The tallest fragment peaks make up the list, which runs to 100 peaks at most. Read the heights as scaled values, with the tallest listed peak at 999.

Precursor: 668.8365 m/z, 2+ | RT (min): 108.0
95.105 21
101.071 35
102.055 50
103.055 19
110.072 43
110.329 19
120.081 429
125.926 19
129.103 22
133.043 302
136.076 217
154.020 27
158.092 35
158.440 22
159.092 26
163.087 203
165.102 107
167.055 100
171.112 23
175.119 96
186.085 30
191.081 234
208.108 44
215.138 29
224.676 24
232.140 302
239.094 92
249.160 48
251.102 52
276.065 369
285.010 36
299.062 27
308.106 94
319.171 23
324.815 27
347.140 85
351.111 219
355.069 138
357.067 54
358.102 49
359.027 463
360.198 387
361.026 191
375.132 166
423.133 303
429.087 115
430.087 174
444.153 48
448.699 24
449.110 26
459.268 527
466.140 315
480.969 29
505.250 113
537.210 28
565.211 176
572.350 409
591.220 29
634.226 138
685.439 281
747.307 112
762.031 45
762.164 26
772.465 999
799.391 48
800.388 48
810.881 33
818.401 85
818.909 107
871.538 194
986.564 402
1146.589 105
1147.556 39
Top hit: [Carbamyl]-FC[Carbamidomethyl]DVSLLVQGR [99%]
Modified residues: carbamylation on the N-terminus and carbamidomethylation on C2; Elemental formula: C57H93N17O18S; Error: -1.6 ppm; Intensity explained: 65%; From protein: Zinc finger and BTB domain-containing protein 9 (ZBTB9, Q96C00); Precursor neutral mass: 1335.658 Da
Annotation: 101.071 -> Imm-Q, 120.081 -> Imm-F, 133.043 -> Imm-C(cam), 158.092 -> y1-NH3, 163.087 -> a1, 175.119 -> y1, 186.085 -> internal QG, 191.081 -> b1, 232.140 -> y2, 276.065 -> internal C[Carbamidomethyl]D, 351.111 -> b2, 360.198 -> y3, 375.132 -> internal C[Carbamidomethyl]DV, 459.268 -> y4, 466.140 -> b3, 537.210 -> a4, 565.211 -> b4, 572.350 -> y5, 634.226 -> b5-H2O, 685.439 -> y6, 747.307 -> b6-H2O, 772.465 -> y7, 871.538 -> y8, 986.564 -> y9, 1146.589 -> y10

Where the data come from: Sample origin: Homo sapiens. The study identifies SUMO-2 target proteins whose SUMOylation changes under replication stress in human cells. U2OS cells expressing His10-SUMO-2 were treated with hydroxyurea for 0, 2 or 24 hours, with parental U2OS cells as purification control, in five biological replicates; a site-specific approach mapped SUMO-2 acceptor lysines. Recorded for this sample: strain: U2OS; treatment: untreated; time: 0 h; extract: His10-SUMO-2 conjugate purification (denaturing). Proteolytic enzyme: trypsin. Ions fragmented via HCD.